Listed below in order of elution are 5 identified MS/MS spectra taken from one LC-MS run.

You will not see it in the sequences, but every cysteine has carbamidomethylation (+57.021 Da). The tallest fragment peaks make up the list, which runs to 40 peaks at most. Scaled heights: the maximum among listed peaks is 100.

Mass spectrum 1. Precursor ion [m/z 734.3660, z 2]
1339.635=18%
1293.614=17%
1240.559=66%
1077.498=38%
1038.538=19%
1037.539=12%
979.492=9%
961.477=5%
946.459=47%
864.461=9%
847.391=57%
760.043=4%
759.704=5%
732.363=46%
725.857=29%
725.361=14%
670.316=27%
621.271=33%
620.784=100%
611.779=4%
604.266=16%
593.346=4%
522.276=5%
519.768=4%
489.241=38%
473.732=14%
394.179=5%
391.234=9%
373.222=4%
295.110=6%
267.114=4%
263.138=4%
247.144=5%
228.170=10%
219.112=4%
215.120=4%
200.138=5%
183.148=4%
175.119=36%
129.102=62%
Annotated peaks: 175.119 is y1+ | 489.241 is y4+ | 604.266 is y5+ | 732.363 is y6+ | 847.391 is y7+ | 946.459 is y8+ | 473.732 is y8++ | 1077.498 is y9+ | 1240.559 is y10+ | 620.784 is y10++ | 1339.635 is y11+ | 670.316 is y11++ | 228.170 is b2+ | 391.234 is b3+ | 522.276 is b4+ | 864.461 is b7+ | 979.492 is b8+ | 1293.614 is b11+ | 611.779 is y10-H2O++ | 373.222 is b3-H2O+ | 961.477 is b8-H2O+ | 725.361 is precursor-H2O++ | 725.857 is precursor-NH3++ | 263.138 is internal VY | 267.114 is internal YM-CO | 295.110 is internal YM | 394.179 is internal VYM
What it could be:
- KVYMVDKDQADR (confidence 99%)
From protein: Ephrin-B2 (EFNB2, P52799); Neutral mass: 1466.717 Da; Stretches of unproven order: Q9-D11

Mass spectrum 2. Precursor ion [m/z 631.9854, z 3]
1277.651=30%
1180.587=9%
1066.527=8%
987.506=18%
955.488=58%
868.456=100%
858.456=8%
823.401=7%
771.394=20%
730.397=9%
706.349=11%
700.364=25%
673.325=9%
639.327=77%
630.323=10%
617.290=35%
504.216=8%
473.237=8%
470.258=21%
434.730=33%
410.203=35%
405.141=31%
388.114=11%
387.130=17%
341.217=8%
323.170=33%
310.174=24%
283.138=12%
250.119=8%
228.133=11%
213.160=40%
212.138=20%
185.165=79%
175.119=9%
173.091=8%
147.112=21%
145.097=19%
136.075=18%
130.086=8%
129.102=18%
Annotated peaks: 147.112 is y1+ | 310.174 is y2+ | 473.237 is y3+ | 700.364 is y5+ | 771.394 is y6+ | 868.456 is y7+ | 434.730 is y7++ | 955.488 is y8+ | 1180.587 is y10+ | 1277.651 is y11+ | 639.327 is y11++ | 213.160 is b2+ | 341.217 is b3+ | 470.258 is b4+ | 617.290 is b5+ | 129.102 is y1-H2O+ | 130.086 is y1-NH3+ | 1066.527 is y9-NH3+ | 630.323 is y11-H2O++ | 185.165 is a2+ | 228.133 is internal VQ | 283.138 is internal PAN | 323.170 is internal PPQ | 387.130 is internal QEM[Oxidation]-H2O | 405.141 is internal QEM[Oxidation] | 410.203 is internal PPQS | 136.075 is Imm-Y
What it could be:
- IVQEM[Oxidation]PPQSPANIYYK (confidence 99%)
Neutral mass: 1892.934 Da; Stretches of unproven order: I1-V2, P7-Q8, N12-I13

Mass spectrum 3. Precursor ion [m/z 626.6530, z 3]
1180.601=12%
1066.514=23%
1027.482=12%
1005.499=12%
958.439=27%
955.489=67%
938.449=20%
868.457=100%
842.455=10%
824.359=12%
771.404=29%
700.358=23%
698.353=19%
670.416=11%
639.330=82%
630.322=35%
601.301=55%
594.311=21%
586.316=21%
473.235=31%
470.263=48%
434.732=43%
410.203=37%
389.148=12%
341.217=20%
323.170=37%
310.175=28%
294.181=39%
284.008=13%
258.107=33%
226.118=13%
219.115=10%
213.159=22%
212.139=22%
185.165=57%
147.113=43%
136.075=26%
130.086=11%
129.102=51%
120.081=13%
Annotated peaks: 147.113 is y1+ | 310.175 is y2+ | 473.235 is y3+ | 586.316 is y4+ | 700.358 is y5+ | 771.404 is y6+ | 868.457 is y7+ | 434.732 is y7++ | 955.489 is y8+ | 1180.601 is y10+ | 639.330 is y11++ | 213.159 is b2+ | 341.217 is b3+ | 470.263 is b4+ | 601.301 is b5+ | 698.353 is b6+ | 129.102 is y1-H2O+ | 130.086 is y1-NH3+ | 938.449 is y8-NH3+ | 1066.514 is y9-NH3+ | 630.322 is y11-H2O++ | 185.165 is a2+ | 226.118 is internal PQ | 258.107 is internal QE | 323.170 is internal PPQ | 389.148 is internal QEM | 410.203 is internal PPQS | 136.075 is Imm-Y
What it could be:
- IVQEMPPQSPANIYYK (confidence 99%)
Neutral mass: 1876.937 Da; Stretches of unproven order: I1-V2, P7-Q8

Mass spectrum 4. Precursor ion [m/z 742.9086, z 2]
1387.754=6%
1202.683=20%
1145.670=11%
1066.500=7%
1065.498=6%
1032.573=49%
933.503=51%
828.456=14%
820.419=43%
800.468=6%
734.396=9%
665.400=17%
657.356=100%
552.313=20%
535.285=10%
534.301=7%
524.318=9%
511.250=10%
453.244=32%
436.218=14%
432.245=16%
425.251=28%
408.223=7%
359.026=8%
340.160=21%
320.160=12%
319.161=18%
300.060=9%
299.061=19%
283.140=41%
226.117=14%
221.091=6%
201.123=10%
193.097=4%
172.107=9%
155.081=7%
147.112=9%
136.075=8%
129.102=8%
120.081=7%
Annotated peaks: 147.112 is y1+ | 319.161 is y3+ | 432.245 is y4+ | 657.356 is y6+ | 820.419 is y7+ | 933.503 is y8+ | 1032.573 is y9+ | 1202.683 is y11+ | 1387.754 is y13+ | 155.081 is b2+ | 283.140 is b3+ | 340.160 is b4+ | 453.244 is b5+ | 552.313 is b6+ | 665.400 is b7+ | 828.456 is b8+ | 129.102 is y1-H2O+ | 436.218 is b5-NH3+ | 534.301 is b6-H2O+ | 535.285 is b6-NH3+ | 425.251 is a5+ | 524.318 is a6+ | 800.468 is a8+ | 734.396 is precursor-NH3++ | 226.117 is internal PQ | 511.250 is internal PQIGD | 136.075 is Imm-Y
What it could be:
- PGQGLVLYPQIGDK (confidence 99%)
From protein: Ephrin-B2 (EFNB2, P52799); Neutral mass: 1483.803 Da; Stretches of unproven order: P9-Q10, G12-D13

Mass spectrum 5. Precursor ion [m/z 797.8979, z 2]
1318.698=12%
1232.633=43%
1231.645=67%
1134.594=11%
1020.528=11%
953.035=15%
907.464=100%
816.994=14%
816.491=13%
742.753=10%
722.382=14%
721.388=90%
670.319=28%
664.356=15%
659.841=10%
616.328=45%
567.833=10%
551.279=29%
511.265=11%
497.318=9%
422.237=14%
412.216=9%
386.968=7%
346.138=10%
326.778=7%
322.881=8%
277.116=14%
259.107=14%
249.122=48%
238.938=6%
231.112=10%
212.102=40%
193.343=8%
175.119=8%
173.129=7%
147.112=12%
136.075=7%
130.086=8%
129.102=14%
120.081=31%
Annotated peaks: 147.112 is y1+ | 422.237 is y3+ | 551.279 is y4+ | 664.356 is y5+ | 721.388 is y6+ | 907.464 is y7+ | 1134.594 is y9+ | 1231.645 is y10+ | 616.328 is y10++ | 1318.698 is y11+ | 659.841 is y11++ | 277.116 is b2+ | 129.102 is y1-H2O+ | 130.086 is y1-NH3+ | 259.107 is b2-H2O+ | 346.138 is b3-H2O+ | 670.319 is b6-H2O+ | 249.122 is a2+ | 212.102 is internal PN | 412.216 is internal SPNL | 511.265 is internal PNLW | 120.081 is Imm-F
What it could be:
- EFSPNLWGLEFQK (confidence 99%)
From protein: Ephrin-B2 (EFNB2, P52799); Neutral mass: 1593.781 Da; Stretches of unproven order: E1-F2, N5-L6, F11-Q12

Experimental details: Sample source (organism): Homo sapiens. MS/MS fragmentation: HCD.